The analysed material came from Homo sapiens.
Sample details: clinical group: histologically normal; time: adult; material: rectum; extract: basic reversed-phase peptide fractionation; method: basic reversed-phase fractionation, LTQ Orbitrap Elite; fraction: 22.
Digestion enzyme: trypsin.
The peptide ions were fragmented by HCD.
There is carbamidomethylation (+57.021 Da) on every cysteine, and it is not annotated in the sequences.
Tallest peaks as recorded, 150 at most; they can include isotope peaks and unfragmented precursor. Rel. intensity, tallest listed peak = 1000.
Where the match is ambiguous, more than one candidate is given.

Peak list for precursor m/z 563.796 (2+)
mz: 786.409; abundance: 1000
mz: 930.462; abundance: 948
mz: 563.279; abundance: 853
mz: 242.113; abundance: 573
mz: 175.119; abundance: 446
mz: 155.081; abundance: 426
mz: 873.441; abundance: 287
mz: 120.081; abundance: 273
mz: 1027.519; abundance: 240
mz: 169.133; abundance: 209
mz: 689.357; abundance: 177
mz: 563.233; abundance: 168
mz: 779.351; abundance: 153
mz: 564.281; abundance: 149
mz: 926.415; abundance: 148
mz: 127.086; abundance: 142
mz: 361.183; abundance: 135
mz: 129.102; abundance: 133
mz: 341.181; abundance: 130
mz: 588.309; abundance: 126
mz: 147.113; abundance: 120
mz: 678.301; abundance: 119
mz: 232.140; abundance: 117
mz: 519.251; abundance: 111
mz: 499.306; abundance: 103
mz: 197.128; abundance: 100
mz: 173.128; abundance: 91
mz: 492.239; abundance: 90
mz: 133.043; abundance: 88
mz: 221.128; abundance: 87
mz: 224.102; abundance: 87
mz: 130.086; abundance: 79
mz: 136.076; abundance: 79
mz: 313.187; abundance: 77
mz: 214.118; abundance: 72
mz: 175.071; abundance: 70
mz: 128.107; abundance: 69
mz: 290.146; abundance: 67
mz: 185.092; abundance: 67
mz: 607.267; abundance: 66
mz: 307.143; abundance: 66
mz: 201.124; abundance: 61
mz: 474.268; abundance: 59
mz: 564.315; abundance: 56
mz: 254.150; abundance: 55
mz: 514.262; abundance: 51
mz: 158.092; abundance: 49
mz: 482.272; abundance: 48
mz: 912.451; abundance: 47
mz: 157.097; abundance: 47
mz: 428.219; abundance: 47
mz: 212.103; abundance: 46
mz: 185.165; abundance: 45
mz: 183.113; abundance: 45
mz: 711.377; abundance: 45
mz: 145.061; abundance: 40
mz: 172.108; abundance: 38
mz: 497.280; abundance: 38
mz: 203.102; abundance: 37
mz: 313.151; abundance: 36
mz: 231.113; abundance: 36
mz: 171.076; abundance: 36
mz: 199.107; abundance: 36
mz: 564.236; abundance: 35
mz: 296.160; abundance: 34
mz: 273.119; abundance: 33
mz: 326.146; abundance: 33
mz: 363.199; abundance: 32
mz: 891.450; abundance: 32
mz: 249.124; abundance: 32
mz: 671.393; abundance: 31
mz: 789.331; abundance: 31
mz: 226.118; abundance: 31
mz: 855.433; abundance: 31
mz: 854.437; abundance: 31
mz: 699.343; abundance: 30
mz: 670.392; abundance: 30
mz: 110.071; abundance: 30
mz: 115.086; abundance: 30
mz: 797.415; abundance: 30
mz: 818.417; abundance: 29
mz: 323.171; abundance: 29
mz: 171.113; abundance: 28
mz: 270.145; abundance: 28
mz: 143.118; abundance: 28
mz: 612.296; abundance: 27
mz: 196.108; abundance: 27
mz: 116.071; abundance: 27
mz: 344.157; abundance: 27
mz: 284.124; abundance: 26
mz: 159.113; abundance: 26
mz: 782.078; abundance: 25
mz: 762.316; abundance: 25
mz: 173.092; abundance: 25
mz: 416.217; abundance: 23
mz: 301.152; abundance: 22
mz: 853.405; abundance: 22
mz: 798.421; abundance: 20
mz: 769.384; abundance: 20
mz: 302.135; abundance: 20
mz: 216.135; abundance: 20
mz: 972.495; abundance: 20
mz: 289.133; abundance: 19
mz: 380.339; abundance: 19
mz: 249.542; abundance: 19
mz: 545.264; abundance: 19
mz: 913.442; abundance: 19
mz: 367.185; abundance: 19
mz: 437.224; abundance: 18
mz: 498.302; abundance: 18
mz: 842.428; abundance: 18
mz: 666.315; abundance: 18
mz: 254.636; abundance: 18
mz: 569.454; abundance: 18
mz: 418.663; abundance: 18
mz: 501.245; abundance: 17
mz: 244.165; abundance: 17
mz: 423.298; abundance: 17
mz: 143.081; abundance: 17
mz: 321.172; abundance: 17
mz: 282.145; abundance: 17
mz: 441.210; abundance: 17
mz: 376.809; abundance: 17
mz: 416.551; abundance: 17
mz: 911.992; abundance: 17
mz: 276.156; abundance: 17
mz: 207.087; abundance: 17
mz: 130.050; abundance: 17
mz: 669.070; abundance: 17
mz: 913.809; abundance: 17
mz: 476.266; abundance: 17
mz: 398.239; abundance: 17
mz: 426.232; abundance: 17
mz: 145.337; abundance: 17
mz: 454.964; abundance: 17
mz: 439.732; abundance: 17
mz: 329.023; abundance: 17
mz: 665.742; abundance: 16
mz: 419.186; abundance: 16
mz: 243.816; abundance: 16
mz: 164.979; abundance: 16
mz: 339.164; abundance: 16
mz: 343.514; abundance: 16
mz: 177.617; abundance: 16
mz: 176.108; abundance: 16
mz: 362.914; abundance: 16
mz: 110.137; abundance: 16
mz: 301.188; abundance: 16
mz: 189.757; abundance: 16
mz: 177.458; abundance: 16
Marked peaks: 127.086 (PG-CO internal), 145.061 (GS internal), 155.081 (PG internal), 157.097 (SP-CO internal), 158.092 (y(1)-NH3), 169.133 (a(2)), 171.113 (PT-CO internal), 175.119 (y(1)), 185.092 (SP internal), 197.128 (b(2)), 199.107 (PT internal), 224.102 (PGS-H2O internal), 242.113 (PGS internal), 254.150 (b(3)), 273.119 (y(2)-NH3), 290.146 (y(2)), 313.151 (PTN internal), 313.187 (a(4)), 323.171 (b(4)-H2O), 339.164 (PGSP internal), 341.181 (b(4)), 344.157 (y(3)-NH3), 361.183 (y(3)), 426.232 (PTNL internal), 428.219 (y(8)-H2O++), 437.224 (y(8)++), 474.268 (y(4)), 514.262 (y(10)++), 588.309 (y(5)), 612.296 (PTNLAN(deam) internal), 689.357 (y(6)), 769.384 (y(7)-NH3), 786.409 (y(7)), 855.433 (y(8)-H2O), 873.441 (y(8)), 912.451 (y(9)-H2O), 913.442 (y(9)-NH3), 930.462 (y(9)), 1027.519 (y(10))
Proposed sequence: VPGSPTNLAN(deam)R, 0.99
Calculated monoisotopic mass: 1125.5778 Da; Protein match: Basement membrane-specific heparan sulfate proteoglycan core protein (HSPG2, P98160); Residues: 3709-3719; Neutral mass: 1125.577 Da